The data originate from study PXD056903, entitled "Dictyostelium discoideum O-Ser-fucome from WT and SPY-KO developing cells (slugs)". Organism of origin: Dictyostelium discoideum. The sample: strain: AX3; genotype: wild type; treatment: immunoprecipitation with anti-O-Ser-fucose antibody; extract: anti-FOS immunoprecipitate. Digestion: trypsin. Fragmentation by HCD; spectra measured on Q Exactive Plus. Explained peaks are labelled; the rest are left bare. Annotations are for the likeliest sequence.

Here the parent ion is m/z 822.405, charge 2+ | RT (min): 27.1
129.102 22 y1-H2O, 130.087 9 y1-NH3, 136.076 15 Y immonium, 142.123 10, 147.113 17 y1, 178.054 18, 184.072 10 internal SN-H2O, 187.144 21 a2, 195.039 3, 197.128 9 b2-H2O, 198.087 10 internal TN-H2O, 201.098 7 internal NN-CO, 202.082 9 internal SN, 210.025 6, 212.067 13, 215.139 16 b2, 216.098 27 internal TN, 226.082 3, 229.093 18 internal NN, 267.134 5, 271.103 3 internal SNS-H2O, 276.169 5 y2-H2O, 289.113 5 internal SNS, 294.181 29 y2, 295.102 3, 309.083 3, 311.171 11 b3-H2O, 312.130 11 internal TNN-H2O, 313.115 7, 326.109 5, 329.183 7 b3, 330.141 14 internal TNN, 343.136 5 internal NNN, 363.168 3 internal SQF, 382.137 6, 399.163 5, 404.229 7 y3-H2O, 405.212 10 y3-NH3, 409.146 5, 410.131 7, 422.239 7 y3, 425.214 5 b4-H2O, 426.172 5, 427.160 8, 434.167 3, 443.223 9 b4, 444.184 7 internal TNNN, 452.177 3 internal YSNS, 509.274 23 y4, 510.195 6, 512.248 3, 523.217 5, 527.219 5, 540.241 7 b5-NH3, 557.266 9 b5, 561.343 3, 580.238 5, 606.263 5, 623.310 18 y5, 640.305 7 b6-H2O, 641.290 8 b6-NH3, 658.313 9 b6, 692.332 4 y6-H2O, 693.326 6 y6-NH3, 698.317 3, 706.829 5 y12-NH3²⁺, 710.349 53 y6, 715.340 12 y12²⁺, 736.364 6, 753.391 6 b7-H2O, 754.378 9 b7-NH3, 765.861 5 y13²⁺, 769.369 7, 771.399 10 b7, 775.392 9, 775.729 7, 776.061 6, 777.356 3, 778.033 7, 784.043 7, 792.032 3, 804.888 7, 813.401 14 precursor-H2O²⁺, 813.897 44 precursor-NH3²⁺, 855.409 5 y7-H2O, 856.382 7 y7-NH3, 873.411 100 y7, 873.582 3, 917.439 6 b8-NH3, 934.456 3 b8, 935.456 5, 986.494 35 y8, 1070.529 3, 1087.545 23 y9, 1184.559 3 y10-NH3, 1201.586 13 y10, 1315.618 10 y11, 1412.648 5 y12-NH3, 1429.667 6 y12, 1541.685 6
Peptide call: ITNNNTIYSNSQFK [near certain]
Modified residues: none | Share of listed intensity explained: 77% | Bond coverage: 13 of 13 | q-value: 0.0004 | Source protein: Nuclear pore complex protein DDB_G0274915 (DDB_G0274915, Q555D2) | Order not shown by the fragments: none